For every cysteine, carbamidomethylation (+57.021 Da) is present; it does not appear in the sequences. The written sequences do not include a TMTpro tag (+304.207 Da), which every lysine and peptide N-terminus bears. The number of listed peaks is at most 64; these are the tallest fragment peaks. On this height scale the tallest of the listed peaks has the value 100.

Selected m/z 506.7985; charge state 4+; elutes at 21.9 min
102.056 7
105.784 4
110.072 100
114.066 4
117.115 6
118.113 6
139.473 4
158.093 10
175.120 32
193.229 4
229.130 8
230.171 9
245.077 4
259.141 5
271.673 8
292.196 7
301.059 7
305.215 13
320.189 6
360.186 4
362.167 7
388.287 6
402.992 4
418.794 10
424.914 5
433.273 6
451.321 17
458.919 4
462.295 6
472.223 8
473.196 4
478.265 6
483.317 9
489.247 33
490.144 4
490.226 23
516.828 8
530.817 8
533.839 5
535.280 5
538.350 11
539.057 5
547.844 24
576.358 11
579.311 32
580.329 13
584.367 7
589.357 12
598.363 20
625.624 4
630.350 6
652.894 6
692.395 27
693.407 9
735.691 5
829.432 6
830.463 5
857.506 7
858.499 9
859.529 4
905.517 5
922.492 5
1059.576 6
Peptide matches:
1. VKEETHITTTTR - firm, 99%
Error: +4.4 ppm
Protein's organism: Mus musculus
Annotation: 102.056 [Imm-E]; 110.072 [Imm-H]; 158.093 [y1-NH3]; 175.120 [y1]; 259.141 [y2-NH3]; 305.215 [tag ion]; 360.186 [y3-NH3]; 418.794 [b2^2+]; 478.265 [y4]; 483.317 [b3^2+]; 547.844 [b4^2+]; 579.311 [y5]; 589.357 [b5-H2O^2+]; 598.363 [b5^2+]; 692.395 [y6]

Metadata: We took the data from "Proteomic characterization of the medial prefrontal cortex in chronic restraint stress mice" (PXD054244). The sample material stems from Mus musculus. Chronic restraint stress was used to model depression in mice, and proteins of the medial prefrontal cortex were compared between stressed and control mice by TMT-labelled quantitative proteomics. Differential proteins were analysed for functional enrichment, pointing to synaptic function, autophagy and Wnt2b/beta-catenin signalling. Conditions of this sample: material: medial prefrontal cortex. The sample was digested using trypsin. The experiment used Orbitrap Fusion Lumos as its mass spectrometer.